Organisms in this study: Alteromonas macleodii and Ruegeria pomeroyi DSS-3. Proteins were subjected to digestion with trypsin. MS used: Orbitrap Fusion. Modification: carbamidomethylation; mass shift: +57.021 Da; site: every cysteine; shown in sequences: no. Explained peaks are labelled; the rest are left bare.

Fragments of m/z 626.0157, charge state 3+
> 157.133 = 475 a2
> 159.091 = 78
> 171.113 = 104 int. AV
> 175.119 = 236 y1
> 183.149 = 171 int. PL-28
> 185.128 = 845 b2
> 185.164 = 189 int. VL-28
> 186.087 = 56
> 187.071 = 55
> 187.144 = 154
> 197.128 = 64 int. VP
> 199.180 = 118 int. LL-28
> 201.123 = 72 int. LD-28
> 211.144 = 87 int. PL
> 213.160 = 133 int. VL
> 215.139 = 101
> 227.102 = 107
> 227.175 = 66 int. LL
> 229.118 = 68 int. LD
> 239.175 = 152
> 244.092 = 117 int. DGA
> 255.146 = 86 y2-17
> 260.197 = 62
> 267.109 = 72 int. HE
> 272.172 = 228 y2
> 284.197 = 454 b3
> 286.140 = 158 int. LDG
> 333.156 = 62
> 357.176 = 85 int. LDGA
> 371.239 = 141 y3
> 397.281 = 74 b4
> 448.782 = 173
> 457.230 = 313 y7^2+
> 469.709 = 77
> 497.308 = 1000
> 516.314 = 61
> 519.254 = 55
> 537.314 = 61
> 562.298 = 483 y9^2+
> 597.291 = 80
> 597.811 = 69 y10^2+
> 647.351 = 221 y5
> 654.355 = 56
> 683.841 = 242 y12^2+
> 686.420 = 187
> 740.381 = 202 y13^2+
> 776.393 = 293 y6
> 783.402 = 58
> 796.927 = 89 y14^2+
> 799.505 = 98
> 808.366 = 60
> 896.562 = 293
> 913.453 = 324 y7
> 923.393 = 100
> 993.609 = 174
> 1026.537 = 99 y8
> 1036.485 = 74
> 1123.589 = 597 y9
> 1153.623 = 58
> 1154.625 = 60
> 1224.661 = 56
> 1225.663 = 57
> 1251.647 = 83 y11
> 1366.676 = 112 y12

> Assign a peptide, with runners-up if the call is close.
1) IAVLLDGAPLHEFEVPR (99%)
Probable second peptide in the scan: ALFANMAGSLIEHEQIK/3 at m/z 624.66, with 260.197: y2, 654.355: y5, 783.402: y6, 1153.623: y10, 1224.661: y11